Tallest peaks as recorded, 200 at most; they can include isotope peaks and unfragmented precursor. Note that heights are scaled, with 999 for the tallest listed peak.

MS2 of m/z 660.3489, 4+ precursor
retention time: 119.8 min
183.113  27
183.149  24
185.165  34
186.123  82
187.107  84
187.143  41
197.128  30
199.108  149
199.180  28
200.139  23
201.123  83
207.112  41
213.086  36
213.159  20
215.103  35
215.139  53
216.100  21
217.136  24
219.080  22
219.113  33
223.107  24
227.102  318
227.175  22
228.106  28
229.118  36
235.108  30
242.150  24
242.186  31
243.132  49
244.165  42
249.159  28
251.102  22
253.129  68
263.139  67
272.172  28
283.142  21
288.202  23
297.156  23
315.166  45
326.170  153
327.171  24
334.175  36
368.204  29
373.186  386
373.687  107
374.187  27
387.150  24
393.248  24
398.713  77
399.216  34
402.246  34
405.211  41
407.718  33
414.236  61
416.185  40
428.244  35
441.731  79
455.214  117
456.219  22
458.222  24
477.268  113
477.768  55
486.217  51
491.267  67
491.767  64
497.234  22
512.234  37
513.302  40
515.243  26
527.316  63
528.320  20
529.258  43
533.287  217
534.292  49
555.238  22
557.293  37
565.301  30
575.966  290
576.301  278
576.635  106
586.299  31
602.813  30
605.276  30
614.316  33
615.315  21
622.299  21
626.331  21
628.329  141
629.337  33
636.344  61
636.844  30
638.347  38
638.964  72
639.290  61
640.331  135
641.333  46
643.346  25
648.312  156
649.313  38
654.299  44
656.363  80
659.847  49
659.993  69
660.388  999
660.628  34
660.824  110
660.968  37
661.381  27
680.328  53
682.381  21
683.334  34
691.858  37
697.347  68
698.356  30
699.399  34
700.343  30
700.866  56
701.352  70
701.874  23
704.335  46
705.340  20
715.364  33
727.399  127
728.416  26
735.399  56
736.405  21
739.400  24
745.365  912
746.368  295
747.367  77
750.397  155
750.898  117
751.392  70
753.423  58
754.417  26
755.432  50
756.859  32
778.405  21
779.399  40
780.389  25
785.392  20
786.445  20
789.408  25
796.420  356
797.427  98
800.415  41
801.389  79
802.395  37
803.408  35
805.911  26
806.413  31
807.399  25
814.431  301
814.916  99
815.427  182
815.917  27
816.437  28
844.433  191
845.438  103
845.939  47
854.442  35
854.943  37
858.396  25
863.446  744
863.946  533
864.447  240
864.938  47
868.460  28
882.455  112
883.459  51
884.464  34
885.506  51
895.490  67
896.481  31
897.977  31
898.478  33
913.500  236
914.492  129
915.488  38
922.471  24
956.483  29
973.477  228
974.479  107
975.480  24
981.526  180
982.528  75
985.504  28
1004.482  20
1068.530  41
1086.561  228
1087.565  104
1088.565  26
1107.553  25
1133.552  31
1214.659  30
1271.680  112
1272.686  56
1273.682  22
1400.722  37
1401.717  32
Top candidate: IKGDVDVSVPEVEGKLEVPDMNIR
Chance of being right: 99%
Molecular formula: C114H192N30O39S
Calculated mass: 2637.3684 Da
Share of listed intensity explained: 64%
Bond coverage: 20 of 23
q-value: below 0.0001
Protein: Neuroblast differentiation-associated protein AHNAK (AHNAK, Q09666)
Position in protein: 2467-2490
Neutral mass: 2637.366 Da
Ion assignments: 186.12: internal KG; 187.11: internal VS; 197.13: internal VP; 199.11: b4-NH3++; 201.12: internal EV-CO; 213.09: internal PD; 215.10: internal DV; 215.14: internal LE-CO; 227.10: internal PE; 228.11: internal PE 13C; 229.12: internal EV; 242.19: b2; 243.13: internal LE; 288.20: y2; 297.16: internal EGK-H2O; 315.17: internal EGK; 326.17: internal VPE; 327.17: internal VPE 13C; 373.19: y6++; 373.69: y6++ 13C; 374.19: y6++ 13C2; 387.15: internal GDVD; 398.71: b8-H2O++; 399.22: b8-H2O++ 13C; 402.25: y3; 407.72: b8++; 414.24: b4; 455.21: internal PEVE; 456.22: internal PEVE 13C; 512.23: internal PEVEG; 513.30: b5; 533.29: y4; 534.29: y4 13C; 575.97: y15+++; 576.30: y15+++ 13C; 576.64: y15+++ 13C2; 628.33: b6; 629.34: b6 13C; 636.34: y11++; 636.84: y11++ 13C; 640.33: internal PEVEGK; 641.33: internal PEVEGK 13C; 648.31: y5; 649.31: y5 13C; 691.86: y12-H2O++; 699.40: a7; 700.87: y12++; 727.40: b7; 745.37: y6; 746.37: y6 13C; 747.37: y6 13C2; 750.40: y13++; 750.90: y13++ 13C; 796.42: b8-H2O; 797.43: b8-H2O 13C; 805.91: y14-H2O++; 806.41: y14-NH3++; 814.43: b8; 814.92: y14++; 815.43: b8 13C; 816.44: b8 13C2; 844.43: y7; 845.44: y7 13C; 854.44: y15-H2O++; 854.94: y15-H2O++ 13C; 863.45: y15++; 863.95: y15++ 13C; 864.45: y15++ 13C2; 885.51: a9; 895.49: b9-H2O; 896.48: b9-NH3; 897.98: b17++; 898.48: b17++ 13C; 913.50: b9; 973.48: y8; 974.48: y8 13C; 975.48: y8 13C2; 1086.56: y9; 1087.57: y9 13C; 1088.57: y9 13C2; 1214.66: y10; 1271.68: y11; 1272.69: y11 13C; 1273.68: y11 13C2; 1400.72: y12; 1401.72: y12 13C

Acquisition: Species in the dataset: Homo sapiens and Mus musculus. Proteolysis was carried out with trypsin. Data were collected on Q Exactive.